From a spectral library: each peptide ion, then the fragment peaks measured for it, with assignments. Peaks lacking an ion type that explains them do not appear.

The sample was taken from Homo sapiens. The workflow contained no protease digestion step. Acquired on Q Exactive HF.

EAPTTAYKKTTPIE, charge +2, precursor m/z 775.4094
```text
171.113 / 16 (internal PT-CO)
173.091 / 18 (a_2)
183.149 / 20 (internal PI-CO)
199.108 / 12 (internal PT)
201.087 / 11 (b_2)
211.143 / 22 (internal PI)
358.197 / 47 (y_3)
576.318 / 9 (y_10++)
666.865 / 9 (y_12-NH3++)
675.370 / 100 (y_12++)
688.377 / 14 (y_6)
710.882 / 12 (y_13++)
766.409 / 28 (p-H2O++)
816.467 / 13 (y_7)
1050.578 / 13 (y_9)
1252.666 / 10 (y_11)
```
Confidence in the match: 99%